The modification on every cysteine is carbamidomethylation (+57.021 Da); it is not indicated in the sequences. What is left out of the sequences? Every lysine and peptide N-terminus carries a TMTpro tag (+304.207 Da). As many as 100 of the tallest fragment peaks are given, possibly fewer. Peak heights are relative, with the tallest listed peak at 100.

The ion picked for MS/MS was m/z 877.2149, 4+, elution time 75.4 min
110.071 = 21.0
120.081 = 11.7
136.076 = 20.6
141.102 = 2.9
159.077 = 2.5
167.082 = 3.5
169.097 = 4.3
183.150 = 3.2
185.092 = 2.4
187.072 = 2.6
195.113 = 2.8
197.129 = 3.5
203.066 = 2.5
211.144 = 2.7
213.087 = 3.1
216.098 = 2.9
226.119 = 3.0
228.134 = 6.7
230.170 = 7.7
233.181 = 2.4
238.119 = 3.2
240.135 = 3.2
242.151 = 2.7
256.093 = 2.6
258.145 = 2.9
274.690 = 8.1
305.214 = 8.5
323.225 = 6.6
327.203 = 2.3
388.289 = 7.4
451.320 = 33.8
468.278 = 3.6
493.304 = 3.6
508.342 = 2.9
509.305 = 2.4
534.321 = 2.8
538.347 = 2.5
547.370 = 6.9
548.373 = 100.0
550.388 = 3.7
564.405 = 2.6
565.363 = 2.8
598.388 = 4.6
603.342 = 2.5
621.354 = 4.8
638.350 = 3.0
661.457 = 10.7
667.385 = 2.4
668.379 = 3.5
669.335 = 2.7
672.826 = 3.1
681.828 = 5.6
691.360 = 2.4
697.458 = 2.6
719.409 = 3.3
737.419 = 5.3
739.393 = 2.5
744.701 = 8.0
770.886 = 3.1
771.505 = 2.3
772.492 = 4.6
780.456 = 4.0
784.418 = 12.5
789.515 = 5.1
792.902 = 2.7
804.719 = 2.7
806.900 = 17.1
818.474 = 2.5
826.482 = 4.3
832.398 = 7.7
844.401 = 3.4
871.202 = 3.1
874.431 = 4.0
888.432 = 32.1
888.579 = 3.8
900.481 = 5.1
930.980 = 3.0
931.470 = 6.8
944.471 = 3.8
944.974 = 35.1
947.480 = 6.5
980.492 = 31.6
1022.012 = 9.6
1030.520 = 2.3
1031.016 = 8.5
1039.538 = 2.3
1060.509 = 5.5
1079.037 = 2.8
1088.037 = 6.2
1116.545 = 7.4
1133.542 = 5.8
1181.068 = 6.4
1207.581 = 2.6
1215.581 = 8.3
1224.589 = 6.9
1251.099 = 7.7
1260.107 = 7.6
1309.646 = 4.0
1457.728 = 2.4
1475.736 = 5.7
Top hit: TGASYYGEQTLHYIATNGESAVVQLPK - near certain, 99%
Theoretical neutral mass: 3504.8386 Da
Mass error: -2.3 ppm
Explained intensity: 69%
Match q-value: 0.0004
Organism: Homo sapiens
Measured neutral mass: 3504.830 Da
Order not shown by the fragments: T1-A3, G7-E8, Q9-L11
Fragment assignments:
110.071 → immonium H
136.076 → immonium Y
159.077 → int(AS)
183.150 → int(LP-CO)
187.072 → int(GE)
211.144 → int(LP)
216.098 → int(TN)
228.134 → int(VQ)
240.135 → int(SAV-H2O)
242.151 → int(QL)
258.145 → int(SAV)
274.690 → y2(2+)
305.214 → whole tag
327.203 → int(VVQ)
451.320 → y1
534.321 → b3
548.373 → y2
603.342 → b4-H2O
621.354 → b4
661.457 → y3
771.505 → y4-H2O
772.492 → y4-NH3
784.418 → b5
789.515 → y4
806.900 → b12(2+)
888.432 → b13(2+)
888.579 → y5
944.974 → b14(2+)
947.480 → b6
980.492 → b15(2+)
1022.012 → b16-H2O(2+)
1031.016 → b16(2+)
1079.037 → b17-H2O(2+)
1088.037 → b17(2+)
1116.545 → b18(2+)
1133.542 → b8
1181.068 → b19(2+)
1215.581 → b20-H2O(2+)
1224.589 → b20(2+)
1251.099 → b21-H2O(2+)
1260.107 → b21(2+)
1309.646 → b22(2+)
1457.728 → b11-H2O
1475.736 → b11

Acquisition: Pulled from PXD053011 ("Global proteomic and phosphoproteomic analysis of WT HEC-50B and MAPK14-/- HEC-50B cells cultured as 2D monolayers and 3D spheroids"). The sample analysed here came from Homo sapiens. Conditions of this sample: strain: HEC-50B; material: cells; time: 12 days culture; extract: phosphopeptides (Fe-NTA enrichment); mixed conditions: wild type and MAPK14 knockout, 2D monolayer and 3D spheroid; fraction: 2. The enzyme used for digestion was trypsin. Setup: Orbitrap Exploris 480, HCD.